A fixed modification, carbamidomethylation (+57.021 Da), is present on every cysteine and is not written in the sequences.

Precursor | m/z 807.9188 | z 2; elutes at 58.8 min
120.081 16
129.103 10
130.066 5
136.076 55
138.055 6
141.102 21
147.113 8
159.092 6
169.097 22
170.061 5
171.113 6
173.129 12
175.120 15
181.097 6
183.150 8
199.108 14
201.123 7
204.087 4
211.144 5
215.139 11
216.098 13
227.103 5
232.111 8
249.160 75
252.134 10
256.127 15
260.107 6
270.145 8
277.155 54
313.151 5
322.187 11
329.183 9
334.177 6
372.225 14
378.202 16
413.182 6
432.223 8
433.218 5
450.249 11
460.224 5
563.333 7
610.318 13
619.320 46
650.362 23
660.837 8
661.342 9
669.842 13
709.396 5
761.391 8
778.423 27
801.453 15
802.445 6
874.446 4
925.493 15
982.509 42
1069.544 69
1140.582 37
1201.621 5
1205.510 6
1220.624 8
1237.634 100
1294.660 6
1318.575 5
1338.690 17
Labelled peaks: y1 +R (175.120), y2 +F (322.187), y3 +Q (450.249), y4 +L (563.333), y5 +S (650.362), y6 +Q (778.423), y7 +F (925.493), y8 +G (982.509), y9 +S (1069.544), y10 +A (1140.582), y11 +P (1237.634), y11++ (619.320), y12 +T (1338.690), y12++ (669.842), b2 +YL (277.155), b3 +T (378.202), y3-NH3 (433.218), y6-NH3 (761.391), y11-H2O++ (610.318), y12-H2O++ (660.837), a2 (249.160), internal-PA-CO (141.102), internal-PA (169.097), internal-TP-CO (171.113), internal-SL-CO (173.129), internal-TP-H2O (181.097), internal-TP (199.108), internal-SL (201.123), internal-LT (215.139), internal-QS (216.098), internal-TPA-H2O (252.134), internal-PAS (256.127), internal-TPA (270.145), internal-PASG (313.151), internal-QSL (329.183), Imm-F (120.081), Imm-Y (136.076), y12-H2O++ M+1 (661.342)
Assignment: YLTPASGFQSLQFR, 0.99
Modifications: none; Formula: C75H111N19O21; Calculated monoisotopic mass: 1613.8202 Da

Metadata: The proteins were cleaved with trypsin. The fragments were produced by HCD.